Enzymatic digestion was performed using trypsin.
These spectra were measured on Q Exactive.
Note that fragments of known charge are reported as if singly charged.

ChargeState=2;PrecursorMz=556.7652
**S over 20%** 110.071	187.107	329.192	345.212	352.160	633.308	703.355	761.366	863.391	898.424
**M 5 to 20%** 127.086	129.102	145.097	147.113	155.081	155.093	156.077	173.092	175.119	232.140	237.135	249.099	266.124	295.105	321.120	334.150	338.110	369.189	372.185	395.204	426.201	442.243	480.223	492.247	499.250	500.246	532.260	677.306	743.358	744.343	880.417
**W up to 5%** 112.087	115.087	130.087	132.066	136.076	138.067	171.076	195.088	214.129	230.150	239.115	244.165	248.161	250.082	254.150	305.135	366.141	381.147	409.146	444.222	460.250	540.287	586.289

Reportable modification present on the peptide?
Nope.

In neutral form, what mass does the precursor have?
It comes to 1111.516 Da, via (m/z − 1.00728) × 2.

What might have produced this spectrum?
* DVHQTHYGR (prob. 0.99)

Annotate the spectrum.
110.071 [Imm-H], 112.087 [Imm-R-17], 136.076 [Imm-Y], 175.119 [y1], 187.107 [a2], 214.129 [y2-18], 232.140 [y2], 237.135 [int(VH)], 239.115 [int(TH)], 266.124 [int(HQ)], 334.150 [b3-18], 352.160 [b3], 372.185 [y6-18^2], 395.204 [y3], 480.223 [b4], 499.250 [y8^2], 532.260 [y4], 633.308 [y5], 743.358 [y6-18], 744.343 [y6-17], 761.366 [y6], 880.417 [y7-18], 898.424 [y7]

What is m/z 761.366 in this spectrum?
At m/z 761.366 the ion is y6, which denotes the last 6 residues (QTHYGR), charge 1+.

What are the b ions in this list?
b3 and b4.

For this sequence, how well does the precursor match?
With a calculated m/z of 556.7652, the error comes to -0.1 ppm.

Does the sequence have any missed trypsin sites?
None present.